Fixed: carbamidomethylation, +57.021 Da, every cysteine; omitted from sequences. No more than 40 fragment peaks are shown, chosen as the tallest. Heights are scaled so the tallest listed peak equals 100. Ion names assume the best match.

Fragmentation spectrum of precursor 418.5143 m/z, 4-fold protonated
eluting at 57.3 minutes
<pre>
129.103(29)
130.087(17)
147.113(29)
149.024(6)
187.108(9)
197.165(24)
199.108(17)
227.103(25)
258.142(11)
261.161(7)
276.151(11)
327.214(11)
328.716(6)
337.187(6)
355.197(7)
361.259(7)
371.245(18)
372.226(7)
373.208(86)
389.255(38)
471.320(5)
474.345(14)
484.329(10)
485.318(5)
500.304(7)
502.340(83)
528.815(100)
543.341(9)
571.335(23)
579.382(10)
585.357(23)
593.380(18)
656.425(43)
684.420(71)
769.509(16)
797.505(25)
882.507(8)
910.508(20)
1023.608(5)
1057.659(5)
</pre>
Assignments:
* 147.113 = y1
* 373.208 = y3
* 187.108 = y3^2
* 500.304 = y8^2
* 528.815 = y9^2
* 585.357 = y10^2
* 389.255 = b3
* 502.340 = b4
* 471.320 = b8^2
* 593.380 = b10^2
* 129.103 = y1-18
* 130.087 = y1-17
* 258.142 = y2-18
* 355.197 = y3-18
* 371.245 = b3-18
* 372.226 = b3-17
* 484.329 = b4-18
* 485.318 = b4-17
* 361.259 = a3
* 474.345 = a4
* 199.108 = internal PE-28
* 227.103 = internal PE
* 261.161 = internal FL
* 327.214 = internal GLR
Peptide call: KFLLLGLRPFIPEK - 99%
Calculated mass: 1670.0283 Da
Cleavages seen: 8 of 13
Protein: Cerebral cavernous malformations 2 protein (CCM2, Q9BSQ5)
Position in protein: 347-360
Neutral mass: 1670.028 Da
Order taken from the database: K1-L3, L7-R8, P9-F10, P12-E13

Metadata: Sample origin: Homo sapiens. The protease used was trypsin. MS/MS fragmentation: HCD.